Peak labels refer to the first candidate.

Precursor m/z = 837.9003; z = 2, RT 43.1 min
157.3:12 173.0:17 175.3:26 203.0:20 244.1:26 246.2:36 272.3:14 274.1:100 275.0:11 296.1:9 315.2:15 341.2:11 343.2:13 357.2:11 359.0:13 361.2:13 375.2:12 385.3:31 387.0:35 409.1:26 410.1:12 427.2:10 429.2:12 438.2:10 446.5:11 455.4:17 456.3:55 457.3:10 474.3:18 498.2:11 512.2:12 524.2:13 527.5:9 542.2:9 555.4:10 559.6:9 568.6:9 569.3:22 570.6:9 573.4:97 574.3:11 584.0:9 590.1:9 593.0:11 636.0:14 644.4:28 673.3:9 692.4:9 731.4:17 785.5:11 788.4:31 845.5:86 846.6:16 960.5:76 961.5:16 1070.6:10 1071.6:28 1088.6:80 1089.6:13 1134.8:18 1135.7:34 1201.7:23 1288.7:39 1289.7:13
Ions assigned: 175.3 is y1 | 375.2 is y3 | 573.4 is y5 | 644.4 is y6 | 731.4 is y7 | 788.4 is y8 | 845.5 is y9 | 960.5 is y10 | 1088.6 is y11 | 1201.7 is y12 | 1288.7 is y13 | 203.0 is b2 | 274.1 is b3 | 474.3 is b5 | 357.2 is y3-H2O | 555.4 is y5-H2O | 456.3 is b5-H2O | 569.3 is b6-H2O | 246.2 is y2 or a3 | 457.3 is b5-H2O 13C | 574.3 is y5 13C | 846.6 is y9 13C | 961.5 is y10 13C | 1089.6 is y11 13C | 1289.7 is y13 13C
Proposed sequence: SDALSLQDGGSAPTEAR
Match confidence: 0.99
Molecular formula: C67H111N21O29 | Matched intensity: 61% | Order taken from the database: S1-D2, P13-T14, E15-A16

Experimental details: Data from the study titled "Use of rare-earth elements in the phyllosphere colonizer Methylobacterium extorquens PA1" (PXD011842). Sample origin: Methylorubrum extorquens PA1. Proteins were proteolysed with trypsin. The spectra come from Orbitrap Fusion, and fragmentation was by HCD. Low-resolution MS/MS; allow 0.5 m/z on fragment masses.